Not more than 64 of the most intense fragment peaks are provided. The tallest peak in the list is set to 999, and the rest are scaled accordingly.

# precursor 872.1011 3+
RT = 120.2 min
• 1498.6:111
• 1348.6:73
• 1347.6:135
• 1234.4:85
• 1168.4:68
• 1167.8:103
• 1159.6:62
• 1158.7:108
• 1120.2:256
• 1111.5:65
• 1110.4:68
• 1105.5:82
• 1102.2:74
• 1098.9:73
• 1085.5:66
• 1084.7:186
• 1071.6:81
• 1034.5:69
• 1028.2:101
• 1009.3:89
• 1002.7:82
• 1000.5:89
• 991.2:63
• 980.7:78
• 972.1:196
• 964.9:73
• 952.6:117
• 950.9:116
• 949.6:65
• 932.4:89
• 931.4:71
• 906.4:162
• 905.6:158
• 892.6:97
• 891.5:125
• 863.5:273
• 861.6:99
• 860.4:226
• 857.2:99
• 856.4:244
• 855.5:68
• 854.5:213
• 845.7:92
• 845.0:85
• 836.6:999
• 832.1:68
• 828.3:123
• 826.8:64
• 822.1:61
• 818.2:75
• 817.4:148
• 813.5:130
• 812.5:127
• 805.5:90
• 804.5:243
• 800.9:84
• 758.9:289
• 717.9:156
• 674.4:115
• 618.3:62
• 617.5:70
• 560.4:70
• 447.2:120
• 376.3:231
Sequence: [+229.1629]-ATGEESTQ[+0.9840]AEISC[+57.0215]ESPFLAK[+229.1629]
Confidence in the match: 0.70
Alternative assignments: none of these (prob. 0.30)
Peak labels:
* 376.3 = y1
* 447.2 = y2
* 560.4 = y3
* 891.5 = y6
* 949.6 = y15²⁺
* 1034.5 = b8
* 1105.5 = b9
* 1234.4 = b10
* 1347.6 = b11
* 674.4 = b11²⁺
* 717.9 = b12²⁺
* 1028.2 = b17²⁺
* 1084.7 = b18²⁺
* 1120.2 = b19²⁺
* 804.5 = y5 or b6
* 906.4 = y14²⁺ or b15²⁺
* 1348.6 = b11 13C

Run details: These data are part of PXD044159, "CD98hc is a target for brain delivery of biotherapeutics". The material is from Homo sapiens. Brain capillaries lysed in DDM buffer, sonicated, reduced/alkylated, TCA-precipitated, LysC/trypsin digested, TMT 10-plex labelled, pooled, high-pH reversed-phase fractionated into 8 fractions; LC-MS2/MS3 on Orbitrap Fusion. Protein cleavage by trypsin. Mass spectrometer: Orbitrap Fusion. Fragmentation method: CID. Fragment tolerance: 0.5 m/z.